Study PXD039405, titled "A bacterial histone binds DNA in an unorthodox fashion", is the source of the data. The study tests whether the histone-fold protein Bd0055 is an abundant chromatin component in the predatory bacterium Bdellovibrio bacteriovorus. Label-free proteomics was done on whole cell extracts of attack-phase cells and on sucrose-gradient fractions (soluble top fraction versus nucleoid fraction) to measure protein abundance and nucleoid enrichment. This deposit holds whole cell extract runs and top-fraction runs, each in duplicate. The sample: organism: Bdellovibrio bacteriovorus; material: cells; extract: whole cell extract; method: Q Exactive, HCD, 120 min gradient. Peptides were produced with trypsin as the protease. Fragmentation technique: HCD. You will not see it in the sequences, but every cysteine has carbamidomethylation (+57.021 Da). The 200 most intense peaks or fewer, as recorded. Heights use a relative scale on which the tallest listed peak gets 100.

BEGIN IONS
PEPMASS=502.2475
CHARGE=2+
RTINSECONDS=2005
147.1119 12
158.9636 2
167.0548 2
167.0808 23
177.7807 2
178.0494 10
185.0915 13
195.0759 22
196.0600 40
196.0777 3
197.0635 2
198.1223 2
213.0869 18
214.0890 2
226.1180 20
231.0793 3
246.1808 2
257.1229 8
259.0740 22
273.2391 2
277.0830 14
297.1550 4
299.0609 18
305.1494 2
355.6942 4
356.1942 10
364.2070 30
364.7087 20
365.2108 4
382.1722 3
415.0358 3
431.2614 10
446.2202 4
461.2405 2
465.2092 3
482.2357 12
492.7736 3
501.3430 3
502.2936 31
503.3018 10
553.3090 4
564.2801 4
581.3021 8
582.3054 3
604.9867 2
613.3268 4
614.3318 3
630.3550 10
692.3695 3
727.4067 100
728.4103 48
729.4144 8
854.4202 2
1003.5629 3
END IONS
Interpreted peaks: 147.11 (y1) | 198.12 (internal-PQ-CO) | 213.09 (b2-CH4SO) | 214.09 (b2-CH4SO 13C) | 226.12 (internal-PQ) | 246.18 (y2) | 257.12 (internal-QAG) | 259.07 (b2-H2O) | 277.08 (b2) | 297.16 (internal-PQA) | 355.69 (y7-NH3++) | 356.19 (internal-AGQV) | 364.21 (y7++) | 364.71 (y7++ 13C) | 365.21 (y7++ 13C2) | 431.26 (y4) | 482.24 (internal-PQAGQ) | 581.30 (internal-PQAGQV) | 582.31 (internal-PQAGQV 13C) | 613.33 (y6-NH3) | 614.33 (y6-NH3 13C) | 630.36 (y6) | 727.41 (y7) | 728.41 (y7 13C) | 729.41 (y7 13C2)
Likeliest peptide: EM(ox)PQAGQVK
Chance of being right: 0.99
Next best: none close
Modified residues: oxidation on M2; Intensity explained: 63%; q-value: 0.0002; Source protein: Ribonuclease Y 1 (rny1, Q6MNQ3); Organism: Bdellovibrio bacteriovorus; Neutral mass: 1002.480 Da; Order not fixed by the main ion series: E1-M2, Q4-A5, G6-Q7